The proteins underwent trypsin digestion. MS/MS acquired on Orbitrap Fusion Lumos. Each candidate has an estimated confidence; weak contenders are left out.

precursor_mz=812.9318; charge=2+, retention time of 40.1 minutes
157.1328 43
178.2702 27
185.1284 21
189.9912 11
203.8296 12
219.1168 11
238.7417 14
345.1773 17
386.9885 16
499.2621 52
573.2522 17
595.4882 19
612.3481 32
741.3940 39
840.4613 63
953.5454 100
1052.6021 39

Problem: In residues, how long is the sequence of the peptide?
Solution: Number of residues: 15.

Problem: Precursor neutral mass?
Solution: Computed: 1623.849 Da. Method: (m/z − 1.00728) × 2.

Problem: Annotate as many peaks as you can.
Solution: {"y4": 499.26, "y5 +I": 612.35, "y6 +E": 741.39, "y7 +V": 840.46, "y8 +I": 953.55, "y9 +V": 1052.60, "b2 +AL": 185.13, "b6": 573.25, "y3-NH3": 345.18, "a2": 157.13}

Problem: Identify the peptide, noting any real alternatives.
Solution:
* ALDGDTVIVEIHQSK [0.99]

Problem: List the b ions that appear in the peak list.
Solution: b2 and b6.

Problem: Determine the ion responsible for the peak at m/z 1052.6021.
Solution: m/z 1052.6021 is labelled y9, which refers to the last 9 residues (VIVEIHQSK), charge 1+.

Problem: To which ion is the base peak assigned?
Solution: m/z 953.5454 is y8: the last 8 residues (IVEIHQSK), charge 1+.